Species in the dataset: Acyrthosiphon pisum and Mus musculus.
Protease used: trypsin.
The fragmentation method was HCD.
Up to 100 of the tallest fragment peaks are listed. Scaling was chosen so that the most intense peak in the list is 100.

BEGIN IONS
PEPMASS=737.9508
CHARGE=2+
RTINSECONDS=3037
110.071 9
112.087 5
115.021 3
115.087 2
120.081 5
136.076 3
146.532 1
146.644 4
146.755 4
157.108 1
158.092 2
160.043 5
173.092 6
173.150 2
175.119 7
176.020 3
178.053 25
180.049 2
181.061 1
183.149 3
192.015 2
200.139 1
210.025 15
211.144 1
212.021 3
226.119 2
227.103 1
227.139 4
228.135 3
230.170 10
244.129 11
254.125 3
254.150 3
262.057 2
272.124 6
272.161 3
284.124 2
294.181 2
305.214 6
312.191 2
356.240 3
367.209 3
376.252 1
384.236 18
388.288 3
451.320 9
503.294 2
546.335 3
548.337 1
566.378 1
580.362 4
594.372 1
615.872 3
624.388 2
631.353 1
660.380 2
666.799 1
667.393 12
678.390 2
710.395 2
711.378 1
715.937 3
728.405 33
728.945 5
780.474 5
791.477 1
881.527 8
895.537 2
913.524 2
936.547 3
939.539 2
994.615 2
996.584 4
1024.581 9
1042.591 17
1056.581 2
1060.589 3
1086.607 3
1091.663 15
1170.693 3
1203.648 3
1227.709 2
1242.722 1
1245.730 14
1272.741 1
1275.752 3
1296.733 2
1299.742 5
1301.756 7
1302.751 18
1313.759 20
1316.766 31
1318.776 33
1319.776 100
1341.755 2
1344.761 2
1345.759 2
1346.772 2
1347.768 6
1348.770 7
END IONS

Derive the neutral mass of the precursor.
That works out to 1473.887 Da: (m/z − 1.00728) × 2.

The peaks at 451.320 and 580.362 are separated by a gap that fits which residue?
The spacing of 129.042 matches glutamate (E), whose residue mass is 129.043.

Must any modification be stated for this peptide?
Yes, this peptide carries a TMTpro tag on K10.

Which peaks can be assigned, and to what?
112.087 imm R-17
200.139 a2
228.135 b2
305.214 intact tag
356.240 a3
367.209 b3-17
384.236 b3
451.320 y1
546.335 y7^2
566.378 a5
580.362 y2
594.372 b5
615.872 y8-17^2
624.388 y8^2
667.393 y3
678.390 b6-17
728.945 precursor-18^2
780.474 y4
791.477 b7-17
881.527 y5
895.537 b8
994.615 y6
996.584 a9
1024.581 b9
1091.663 y7

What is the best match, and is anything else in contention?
{"LNRPLTLSEK[+304.2071]": "99%"}

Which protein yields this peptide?
Aconitate hydratase, mitochondrial (Aco2, Q99KI0, Mus musculus), residues 59 to 68.

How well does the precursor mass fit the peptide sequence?
Against the calculated m/z of 737.9493, the error is +2.1 ppm.